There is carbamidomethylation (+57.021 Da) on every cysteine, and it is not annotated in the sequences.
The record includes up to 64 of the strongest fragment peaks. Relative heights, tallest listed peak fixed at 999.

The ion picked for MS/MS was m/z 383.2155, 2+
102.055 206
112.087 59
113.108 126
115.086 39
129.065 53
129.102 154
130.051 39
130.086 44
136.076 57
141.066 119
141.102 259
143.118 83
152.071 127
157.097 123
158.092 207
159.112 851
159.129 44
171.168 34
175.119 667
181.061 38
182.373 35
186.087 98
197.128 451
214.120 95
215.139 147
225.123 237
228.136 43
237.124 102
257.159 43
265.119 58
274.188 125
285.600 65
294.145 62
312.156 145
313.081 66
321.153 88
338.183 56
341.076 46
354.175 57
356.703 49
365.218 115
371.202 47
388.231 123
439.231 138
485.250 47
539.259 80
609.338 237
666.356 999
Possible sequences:
1. VGGLTYR (prob. 99%)
Modifications: none
Molecular formula: C34H56N10O10
Calculated mass: 764.4181 Da
Mass error: -2.1 ppm
Bonds covered: 6 of 6
Interpreted peaks: y1 (175.119), y2 (338.183), y3 (439.231), y5 (609.338), y6 (666.356), b2 (157.097), b3 (214.120), y1-NH3 (158.092), y2-NH3 (321.153), a2 (129.102), GGL internal (228.136), immonium R-NH3 (112.087), immonium Y (136.076)

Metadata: Proteins were proteolysed with trypsin. Spectra from Orbitrap Exploris 240, fragmentation method HCD.